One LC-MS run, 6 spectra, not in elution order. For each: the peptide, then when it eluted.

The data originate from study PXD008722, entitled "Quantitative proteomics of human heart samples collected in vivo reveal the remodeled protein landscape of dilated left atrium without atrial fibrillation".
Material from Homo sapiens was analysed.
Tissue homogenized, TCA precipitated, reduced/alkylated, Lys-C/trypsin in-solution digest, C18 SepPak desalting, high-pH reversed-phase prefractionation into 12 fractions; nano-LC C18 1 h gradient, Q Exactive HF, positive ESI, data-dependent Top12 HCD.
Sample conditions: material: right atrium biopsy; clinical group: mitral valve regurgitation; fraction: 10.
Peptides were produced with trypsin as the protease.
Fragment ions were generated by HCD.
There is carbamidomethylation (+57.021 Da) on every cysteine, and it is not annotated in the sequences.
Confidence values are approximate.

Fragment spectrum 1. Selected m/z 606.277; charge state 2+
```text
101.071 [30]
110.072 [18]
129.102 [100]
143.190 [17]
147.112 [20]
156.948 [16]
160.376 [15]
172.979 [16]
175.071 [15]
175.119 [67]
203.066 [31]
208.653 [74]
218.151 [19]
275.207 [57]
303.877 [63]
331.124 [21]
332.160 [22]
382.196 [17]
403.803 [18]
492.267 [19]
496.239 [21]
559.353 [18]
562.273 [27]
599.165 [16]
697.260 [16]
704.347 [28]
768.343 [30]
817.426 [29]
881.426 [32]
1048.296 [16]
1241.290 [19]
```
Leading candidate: SDQLEM(ox)HHAK - near certain
Assignments:
```text
101.071 [30] "Q immonium"
110.072 [18] "H immonium"
129.102 [100] "y1-H2O"
143.190 [17] "none"
147.112 [20] "y1"
156.948 [16] "none"
160.376 [15] "none"
172.979 [16] "none"
175.071 [15] "a2"
175.119 [67] "none"
203.066 [31] "b2"
208.653 [74] "none"
218.151 [19] "y2"
275.207 [57] "none"
303.877 [63] "none"
331.124 [21] "b3"
332.160 [22] "none"
382.196 [17] "none"
403.803 [18] "none"
492.267 [19] "y4"
496.239 [21] "y8-H2O++"
559.353 [18] "none"
562.273 [27] "none"
599.165 [16] "none"
697.260 [16] "none"
704.347 [28] "y6-CH4SO"
768.343 [30] "y6"
817.426 [29] "y7-CH4SO"
881.426 [32] "y7"
1048.296 [16] "none"
1241.290 [19] "none"
```
Elution time: 3.7 minutes

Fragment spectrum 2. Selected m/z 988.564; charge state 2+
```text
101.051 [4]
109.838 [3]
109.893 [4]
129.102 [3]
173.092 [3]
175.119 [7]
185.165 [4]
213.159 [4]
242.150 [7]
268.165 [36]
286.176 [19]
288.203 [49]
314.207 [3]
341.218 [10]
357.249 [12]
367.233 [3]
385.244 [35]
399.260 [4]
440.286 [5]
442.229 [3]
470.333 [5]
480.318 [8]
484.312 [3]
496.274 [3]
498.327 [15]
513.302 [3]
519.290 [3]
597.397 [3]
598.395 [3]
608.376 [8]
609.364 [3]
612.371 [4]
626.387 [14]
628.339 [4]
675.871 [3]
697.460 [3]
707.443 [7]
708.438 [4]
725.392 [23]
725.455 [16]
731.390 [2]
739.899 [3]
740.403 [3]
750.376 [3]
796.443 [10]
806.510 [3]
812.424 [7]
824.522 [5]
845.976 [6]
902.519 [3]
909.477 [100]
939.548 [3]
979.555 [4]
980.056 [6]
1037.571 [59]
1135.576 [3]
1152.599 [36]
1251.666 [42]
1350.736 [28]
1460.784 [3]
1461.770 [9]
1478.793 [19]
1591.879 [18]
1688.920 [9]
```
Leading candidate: ATLVLQVVDKPSPPQDLR - near certain
Assignments:
```text
101.051 [4] "none"
109.838 [3] "none"
109.893 [4] "none"
129.102 [3] "none"
173.092 [3] "b2"
175.119 [7] "y1"
185.165 [4] "internal LV-CO"
213.159 [4] "internal LV"
242.150 [7] "internal LQ"
268.165 [36] "b3-H2O"
286.176 [19] "b3"
288.203 [49] "y2"
314.207 [3] "internal TLV"
341.218 [10] "internal VLQ"
357.249 [12] "a4"
367.233 [3] "b4-H2O"
385.244 [35] "b4"
399.260 [4] "none"
440.286 [5] "internal VLQV"
442.229 [3] "internal QVVD"
470.333 [5] "a5"
480.318 [8] "b5-H2O"
484.312 [3] "none"
496.274 [3] "none"
498.327 [15] "b5"
513.302 [3] "none"
519.290 [3] "y9++"
597.397 [3] "none"
598.395 [3] "a6"
608.376 [8] "b6-H2O"
609.364 [3] "b6-NH3"
612.371 [4] "none"
626.387 [14] "b6"
628.339 [4] "y5"
675.871 [3] "y12++"
697.460 [3] "a7"
707.443 [7] "b7-H2O"
708.438 [4] "none"
725.392 [23] "y6"
725.455 [16] "b7"
731.390 [2] "y13-NH3++"
739.899 [3] "y13++"
740.403 [3] "y13++ iso1"
750.376 [3] "none"
796.443 [10] "y14++"
806.510 [3] "b8-H2O"
812.424 [7] "y7"
824.522 [5] "b8"
845.976 [6] "y15++"
902.519 [3] "y16++"
909.477 [100] "y8"
939.548 [3] "b9"
979.555 [4] "precursor-H2O++"
980.056 [6] "precursor-NH3++"
1037.571 [59] "y9"
1135.576 [3] "y10-NH3"
1152.599 [36] "y10"
1251.666 [42] "y11"
1350.736 [28] "y12"
1460.784 [3] "y13-H2O"
1461.770 [9] "y13-NH3"
1478.793 [19] "y13"
1591.879 [18] "y14"
1688.920 [9] "b16"
```
Elution time: 44.4 minutes

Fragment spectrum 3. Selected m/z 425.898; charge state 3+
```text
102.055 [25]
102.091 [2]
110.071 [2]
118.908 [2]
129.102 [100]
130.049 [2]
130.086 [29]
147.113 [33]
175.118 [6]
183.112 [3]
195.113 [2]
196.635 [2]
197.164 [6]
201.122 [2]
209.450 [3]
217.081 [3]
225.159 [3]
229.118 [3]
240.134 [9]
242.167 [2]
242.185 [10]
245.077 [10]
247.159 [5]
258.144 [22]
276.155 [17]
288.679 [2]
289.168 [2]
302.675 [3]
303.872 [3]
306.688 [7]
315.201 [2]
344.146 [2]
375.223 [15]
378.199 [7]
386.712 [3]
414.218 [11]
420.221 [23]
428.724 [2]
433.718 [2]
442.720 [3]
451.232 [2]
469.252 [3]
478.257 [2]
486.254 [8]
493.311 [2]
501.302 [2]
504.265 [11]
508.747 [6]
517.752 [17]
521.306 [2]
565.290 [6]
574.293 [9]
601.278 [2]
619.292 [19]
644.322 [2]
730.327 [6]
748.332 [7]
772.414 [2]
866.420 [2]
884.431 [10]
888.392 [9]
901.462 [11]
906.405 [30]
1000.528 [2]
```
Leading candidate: KLKGTEDEVEK - near certain
Assignments:
```text
102.055 [25] "E immonium"
102.091 [2] "none"
110.071 [2] "none"
118.908 [2] "none"
129.102 [100] "y1-H2O"
130.049 [2] "none"
130.086 [29] "y1-NH3"
147.113 [33] "y1"
175.118 [6] "none"
183.112 [3] "none"
195.113 [2] "none"
196.635 [2] "none"
197.164 [6] "none"
201.122 [2] "internal EV-CO"
209.450 [3] "none"
217.081 [3] "internal ED-CO"
225.159 [3] "b2-NH3"
229.118 [3] "internal EV"
240.134 [9] "none"
242.167 [2] "none"
242.185 [10] "b2"
245.077 [10] "internal ED"
247.159 [5] "none"
258.144 [22] "y2-H2O"
276.155 [17] "y2"
288.679 [2] "none"
289.168 [2] "none"
302.675 [3] "none"
303.872 [3] "none"
306.688 [7] "none"
315.201 [2] "none"
344.146 [2] "internal DEV"
375.223 [15] "y3"
378.199 [7] "b7-NH3++"
386.712 [3] "b7++"
414.218 [11] "none"
420.221 [23] "precursor-NH3+++"
428.724 [2] "none"
433.718 [2] "none"
442.720 [3] "b8-NH3++"
451.232 [2] "b8++"
469.252 [3] "none"
478.257 [2] "none"
486.254 [8] "y4-H2O"
493.311 [2] "none"
501.302 [2] "none"
504.265 [11] "y4"
508.747 [6] "y9-H2O++"
517.752 [17] "y9++"
521.306 [2] "none"
565.290 [6] "b10++"
574.293 [9] "y10++"
601.278 [2] "y5-H2O"
619.292 [19] "y5"
644.322 [2] "none"
730.327 [6] "y6-H2O"
748.332 [7] "y6"
772.414 [2] "b7"
866.420 [2] "none"
884.431 [10] "b8-NH3"
888.392 [9] "y8-H2O"
901.462 [11] "b8"
906.405 [30] "y8"
1000.528 [2] "b9"
```
Elution time: 6.3 minutes

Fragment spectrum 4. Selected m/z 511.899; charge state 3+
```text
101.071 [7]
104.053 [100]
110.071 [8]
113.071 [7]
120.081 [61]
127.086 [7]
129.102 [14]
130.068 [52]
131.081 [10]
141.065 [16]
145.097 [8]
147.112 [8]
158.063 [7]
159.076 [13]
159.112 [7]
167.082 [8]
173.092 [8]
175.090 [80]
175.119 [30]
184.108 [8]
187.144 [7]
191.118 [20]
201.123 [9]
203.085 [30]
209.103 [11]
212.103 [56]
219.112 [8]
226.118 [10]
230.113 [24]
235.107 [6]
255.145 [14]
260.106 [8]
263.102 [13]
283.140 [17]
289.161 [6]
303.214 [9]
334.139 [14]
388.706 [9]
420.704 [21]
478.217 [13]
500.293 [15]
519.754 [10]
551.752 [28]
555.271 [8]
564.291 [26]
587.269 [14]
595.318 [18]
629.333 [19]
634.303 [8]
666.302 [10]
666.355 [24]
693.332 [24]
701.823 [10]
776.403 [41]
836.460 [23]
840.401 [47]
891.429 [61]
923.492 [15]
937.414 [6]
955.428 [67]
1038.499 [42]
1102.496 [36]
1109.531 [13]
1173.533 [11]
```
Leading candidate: MAGTAFDFENM(ox)KR - near certain
Assignments:
```text
101.071 [7] "none"
104.053 [100] "M immonium"
110.071 [8] "none"
113.071 [7] "none"
120.081 [61] "F immonium"
127.086 [7] "none"
129.102 [14] "none"
130.068 [52] "none"
131.081 [10] "internal GT-CO"
141.065 [16] "internal GT-H2O"
145.097 [8] "internal TA-CO"
147.112 [8] "none"
158.063 [7] "none"
159.076 [13] "internal GT"
159.112 [7] "none"
167.082 [8] "none"
173.092 [8] "internal TA"
175.090 [80] "a2"
175.119 [30] "y1"
184.108 [8] "none"
187.144 [7] "none"
191.118 [20] "internal AF-CO"
201.123 [9] "none"
203.085 [30] "b2"
209.103 [11] "none"
212.103 [56] "internal AGT-H2O"
219.112 [8] "internal AF"
226.118 [10] "none"
230.113 [24] "internal AGT"
235.107 [6] "internal FD-CO"
255.145 [14] "none"
260.106 [8] "b3"
263.102 [13] "internal FD"
283.140 [17] "none"
289.161 [6] "none"
303.214 [9] "y2"
334.139 [14] "internal AFD"
388.706 [9] "y6-CH4SO++"
420.704 [21] "y6++"
478.217 [13] "y7++"
500.293 [15] "y4-CH4SO"
519.754 [10] "y8-CH4SO++"
551.752 [28] "y8++"
555.271 [8] "y9-CH4SO++"
564.291 [26] "y4"
587.269 [14] "y9++"
595.318 [18] "none"
629.333 [19] "y5-CH4SO"
634.303 [8] "y11-CH4SO++"
666.302 [10] "y11++"
666.355 [24] "none"
693.332 [24] "y5"
701.823 [10] "y12++"
776.403 [41] "y6-CH4SO"
836.460 [23] "none"
840.401 [47] "y6"
891.429 [61] "y7-CH4SO"
923.492 [15] "none"
937.414 [6] "y7-H2O"
955.428 [67] "y7"
1038.499 [42] "y8-CH4SO"
1102.496 [36] "y8"
1109.531 [13] "y9-CH4SO"
1173.533 [11] "y9"
```
Elution time: 28.8 minutes

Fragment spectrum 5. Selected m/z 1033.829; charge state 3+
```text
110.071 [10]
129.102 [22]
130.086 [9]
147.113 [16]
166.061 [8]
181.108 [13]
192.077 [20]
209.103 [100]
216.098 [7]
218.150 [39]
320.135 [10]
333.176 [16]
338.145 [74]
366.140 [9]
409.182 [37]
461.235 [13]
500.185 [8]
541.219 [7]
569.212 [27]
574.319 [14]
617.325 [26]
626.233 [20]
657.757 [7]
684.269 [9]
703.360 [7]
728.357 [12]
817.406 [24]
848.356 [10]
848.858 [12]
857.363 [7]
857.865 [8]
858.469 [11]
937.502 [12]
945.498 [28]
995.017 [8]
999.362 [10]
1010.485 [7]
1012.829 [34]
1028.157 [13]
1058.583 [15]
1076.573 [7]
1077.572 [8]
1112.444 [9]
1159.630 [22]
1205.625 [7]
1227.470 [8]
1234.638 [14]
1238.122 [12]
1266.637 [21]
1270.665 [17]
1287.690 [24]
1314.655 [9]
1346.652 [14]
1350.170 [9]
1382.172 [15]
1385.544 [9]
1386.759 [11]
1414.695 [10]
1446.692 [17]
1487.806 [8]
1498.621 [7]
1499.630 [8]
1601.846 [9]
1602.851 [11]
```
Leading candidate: AHEACGPM(ox)EIDSALNTVQTLKNELQDAK - near certain
Assignments:
```text
110.071 [10] "H immonium"
129.102 [22] "y1-H2O"
130.086 [9] "y1-NH3"
147.113 [16] "y1"
166.061 [8] "none"
181.108 [13] "a2"
192.077 [20] "none"
209.103 [100] "b2"
216.098 [7] "internal NT"
218.150 [39] "y2"
320.135 [10] "b3-H2O"
333.176 [16] "y3"
338.145 [74] "b3"
366.140 [9] "none"
409.182 [37] "b4"
461.235 [13] "y4"
500.185 [8] "b9++"
541.219 [7] "a5"
569.212 [27] "b5"
574.319 [14] "y5"
617.325 [26] "none"
626.233 [20] "b6"
657.757 [7] "b12++"
684.269 [9] "b13-H2O++"
703.360 [7] "y6"
728.357 [12] "none"
817.406 [24] "y7"
848.356 [10] "b16-H2O++"
848.858 [12] "b16-H2O++ iso1"
857.363 [7] "b16++"
857.865 [8] "b16++ iso1"
858.469 [11] "none"
937.502 [12] "none"
945.498 [28] "y8"
995.017 [8] "none"
999.362 [10] "b9"
1010.485 [7] "none"
1012.829 [34] "none"
1028.157 [13] "precursor-NH3+++"
1058.583 [15] "y9"
1076.573 [7] "none"
1077.572 [8] "none"
1112.444 [9] "b10"
1159.630 [22] "y10"
1205.625 [7] "none"
1227.470 [8] "b11"
1234.638 [14] "none"
1238.122 [12] "none"
1266.637 [21] "none"
1270.665 [17] "y11-NH3"
1287.690 [24] "y11"
1314.655 [9] "none"
1346.652 [14] "none"
1350.170 [9] "none"
1382.172 [15] "none"
1385.544 [9] "b13"
1386.759 [11] "y12"
1414.695 [10] "none"
1446.692 [17] "none"
1487.806 [8] "y13"
1498.621 [7] "b14"
1499.630 [8] "b14 iso1"
1601.846 [9] "y14"
1602.851 [11] "y14 iso1"
```
Elution time: 54.4 minutes

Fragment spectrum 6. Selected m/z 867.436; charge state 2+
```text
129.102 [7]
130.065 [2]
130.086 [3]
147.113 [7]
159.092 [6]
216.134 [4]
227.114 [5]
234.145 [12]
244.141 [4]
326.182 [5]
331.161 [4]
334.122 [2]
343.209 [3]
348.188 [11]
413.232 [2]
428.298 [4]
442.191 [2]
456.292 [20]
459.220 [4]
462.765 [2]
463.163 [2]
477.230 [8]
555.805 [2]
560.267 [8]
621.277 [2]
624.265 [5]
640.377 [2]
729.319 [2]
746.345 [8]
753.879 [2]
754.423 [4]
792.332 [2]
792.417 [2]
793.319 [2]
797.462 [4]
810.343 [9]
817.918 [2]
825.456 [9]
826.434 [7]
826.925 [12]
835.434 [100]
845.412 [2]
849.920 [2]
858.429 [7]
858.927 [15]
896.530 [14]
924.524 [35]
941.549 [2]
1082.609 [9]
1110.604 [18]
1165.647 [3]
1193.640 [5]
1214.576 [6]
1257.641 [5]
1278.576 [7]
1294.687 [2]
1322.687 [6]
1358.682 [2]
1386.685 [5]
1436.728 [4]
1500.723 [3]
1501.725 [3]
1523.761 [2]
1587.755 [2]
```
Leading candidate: SRVLPSNAVWM(ox)ENSK - near certain
Assignments:
```text
129.102 [7] "y1-H2O"
130.065 [2] "none"
130.086 [3] "y1-NH3"
147.113 [7] "y1"
159.092 [6] "W immonium"
216.134 [4] "y2-H2O"
227.114 [5] "b2-NH3"
234.145 [12] "y2"
244.141 [4] "b2"
326.182 [5] "b3-NH3"
331.161 [4] "y3-NH3"
334.122 [2] "internal WM(ox)"
343.209 [3] "b3"
348.188 [11] "y3"
413.232 [2] "b8++"
428.298 [4] "a4"
442.191 [2] "none"
456.292 [20] "b4"
459.220 [4] "y4-H2O"
462.765 [2] "b9++"
463.163 [2] "internal WM(ox)E"
477.230 [8] "y4"
555.805 [2] "b10++"
560.267 [8] "y5-CH4SO"
621.277 [2] "none"
624.265 [5] "y5"
640.377 [2] "b6"
729.319 [2] "none"
746.345 [8] "y6-CH4SO"
753.879 [2] "none"
754.423 [4] "b7"
792.332 [2] "y6-H2O"
792.417 [2] "none"
793.319 [2] "y6-NH3"
797.462 [4] "a8"
810.343 [9] "y6"
817.918 [2] "none"
825.456 [9] "b8"
826.434 [7] "none"
826.925 [12] "none"
835.434 [100] "precursor-CH4SO++"
845.412 [2] "y7-CH4SO"
849.920 [2] "none"
858.429 [7] "precursor-H2O++"
858.927 [15] "precursor-NH3++"
896.530 [14] "a9"
924.524 [35] "b9"
941.549 [2] "none"
1082.609 [9] "a10"
1110.604 [18] "b10"
1165.647 [3] "none"
1193.640 [5] "b11-CH4SO"
1214.576 [6] "y11-CH4SO"
1257.641 [5] "b11"
1278.576 [7] "y11"
1294.687 [2] "none"
1322.687 [6] "b12-CH4SO"
1358.682 [2] "a12"
1386.685 [5] "b12"
1436.728 [4] "b13-CH4SO"
1500.723 [3] "b13"
1501.725 [3] "b13 iso1"
1523.761 [2] "b14-CH4SO"
1587.755 [2] "b14"
```
Elution time: 28.5 minutes